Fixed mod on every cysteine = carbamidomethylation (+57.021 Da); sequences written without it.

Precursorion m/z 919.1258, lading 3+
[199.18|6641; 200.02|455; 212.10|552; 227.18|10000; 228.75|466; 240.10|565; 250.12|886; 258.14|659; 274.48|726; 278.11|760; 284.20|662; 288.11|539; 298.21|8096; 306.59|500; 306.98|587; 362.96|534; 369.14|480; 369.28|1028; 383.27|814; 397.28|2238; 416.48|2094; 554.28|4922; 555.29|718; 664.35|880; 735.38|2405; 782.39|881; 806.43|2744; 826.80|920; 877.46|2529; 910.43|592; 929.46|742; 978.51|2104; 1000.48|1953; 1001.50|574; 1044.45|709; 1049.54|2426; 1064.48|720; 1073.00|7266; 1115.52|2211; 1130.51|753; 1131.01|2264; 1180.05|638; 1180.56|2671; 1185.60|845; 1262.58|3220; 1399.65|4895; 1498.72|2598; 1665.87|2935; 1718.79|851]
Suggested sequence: ILAVVDPNNTGYVHFDAFLDFMTR
Confidence: 99%
Modifications: none; Chemical formula: C127H187N31O36S; Calculated mass: 2754.3476 Da; Explained intensity: 65%; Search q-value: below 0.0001; Protein: Alpha-actinin, sarcomeric (Actn, P18091); Position in protein: 827-850; Protein's organism: Drosophila melanogaster; Residues the ladder does not order: P7-N9, G11-Y12, L19-D20, F21-R24
Identified fragments:
m/z 199.18: a2
m/z 212.10: internal PN
m/z 227.18: b2
m/z 284.20: internal LAV
m/z 298.21: b3
m/z 369.28: a4
m/z 383.27: internal LAVV
m/z 397.28: b4
m/z 554.28: y4
m/z 782.39: y6
m/z 910.43: y15(2+)
m/z 929.46: y7
m/z 1000.48: y8
m/z 1064.48: y18-NH3(2+)
m/z 1073.00: y18(2+)
m/z 1115.52: y9
m/z 1130.51: y19(2+)
m/z 1180.05: y20(2+)
m/z 1262.58: y10
m/z 1399.65: y11
m/z 1498.72: y12
m/z 1718.79: y14

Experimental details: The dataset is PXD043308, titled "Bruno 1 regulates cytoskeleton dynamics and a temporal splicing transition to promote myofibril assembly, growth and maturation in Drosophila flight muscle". Organism of origin: Drosophila melanogaster. Experimental condition: material: flight muscle. Enzyme: trypsin. Fragmentation was carried out by HCD, with Q Exactive HF as the instrument.